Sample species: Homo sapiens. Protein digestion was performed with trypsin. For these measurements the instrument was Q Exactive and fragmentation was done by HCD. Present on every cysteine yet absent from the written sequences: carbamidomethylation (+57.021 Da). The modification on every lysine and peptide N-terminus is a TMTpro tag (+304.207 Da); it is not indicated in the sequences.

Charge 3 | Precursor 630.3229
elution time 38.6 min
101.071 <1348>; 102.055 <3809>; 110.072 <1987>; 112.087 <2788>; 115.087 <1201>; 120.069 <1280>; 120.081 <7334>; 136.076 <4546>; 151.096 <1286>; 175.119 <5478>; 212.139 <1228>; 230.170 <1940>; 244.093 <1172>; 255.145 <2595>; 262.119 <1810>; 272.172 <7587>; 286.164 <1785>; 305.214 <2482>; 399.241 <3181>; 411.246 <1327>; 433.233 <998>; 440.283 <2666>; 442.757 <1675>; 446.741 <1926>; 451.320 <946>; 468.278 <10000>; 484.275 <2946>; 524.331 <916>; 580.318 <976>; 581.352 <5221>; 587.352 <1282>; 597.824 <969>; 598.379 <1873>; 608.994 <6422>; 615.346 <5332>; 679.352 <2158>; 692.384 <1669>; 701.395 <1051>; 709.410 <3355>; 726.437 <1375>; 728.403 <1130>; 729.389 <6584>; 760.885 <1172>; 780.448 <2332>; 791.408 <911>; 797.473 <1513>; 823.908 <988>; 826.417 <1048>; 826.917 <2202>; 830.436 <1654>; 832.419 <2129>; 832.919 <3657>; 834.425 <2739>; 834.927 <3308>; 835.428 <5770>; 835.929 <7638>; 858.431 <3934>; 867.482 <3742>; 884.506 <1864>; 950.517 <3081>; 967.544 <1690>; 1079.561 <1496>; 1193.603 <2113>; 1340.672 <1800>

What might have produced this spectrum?
YFNEM(+15.99)SAQGLRPR
Confidence in the match: 90%

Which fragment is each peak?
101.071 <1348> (imm. Q); 102.055 <3809> (imm. E); 110.072 <1987> (n/a); 112.087 <2788> (imm. R-NH3); 115.087 <1201> (n/a); 120.069 <1280> (n/a); 120.081 <7334> (imm. F); 136.076 <4546> (imm. Y); 151.096 <1286> (n/a); 175.119 <5478> (y1); 212.139 <1228> (n/a); 230.170 <1940> (n/a); 244.093 <1172> (int NE); 255.145 <2595> (y2-NH3); 262.119 <1810> (int FN); 272.172 <7587> (y2); 286.164 <1785> (n/a); 305.214 <2482> (cleaved tag); 399.241 <3181> (y7^2+); 411.246 <1327> (y3-NH3); 433.233 <998> (n/a); 440.283 <2666> (a1); 442.757 <1675> (y8^2+); 446.741 <1926> (n/a); 451.320 <946> (n/a); 468.278 <10000> (b1); 484.275 <2946> (n/a); 524.331 <916> (y4-NH3); 580.318 <976> (n/a); 581.352 <5221> (y5-NH3); 587.352 <1282> (a2); 597.824 <969> (n/a); 598.379 <1873> (y5); 608.994 <6422> (prec-CH4SO^3+); 615.346 <5332> (b2); 679.352 <2158> (n/a); 692.384 <1669> (n/a); 701.395 <1051> (a3); 709.410 <3355> (y6-NH3); 726.437 <1375> (y6); 728.403 <1130> (n/a); 729.389 <6584> (b3); 760.885 <1172> (n/a); 780.448 <2332> (y7-NH3); 791.408 <911> (n/a); 797.473 <1513> (y7); 823.908 <988> (n/a); 826.417 <1048> (n/a); 826.917 <2202> (n/a); 830.436 <1654> (a4); 832.419 <2129> (n/a); 832.919 <3657> (n/a); 834.425 <2739> (n/a); 834.927 <3308> (n/a); 835.428 <5770> (n/a); 835.929 <7638> (n/a); 858.431 <3934> (b4); 867.482 <3742> (y8-NH3); 884.506 <1864> (y8); 950.517 <3081> (n/a); 967.544 <1690> (y9-CH4SO); 1079.561 <1496> (n/a); 1193.603 <2113> (n/a); 1340.672 <1800> (n/a)

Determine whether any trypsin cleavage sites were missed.
It has none.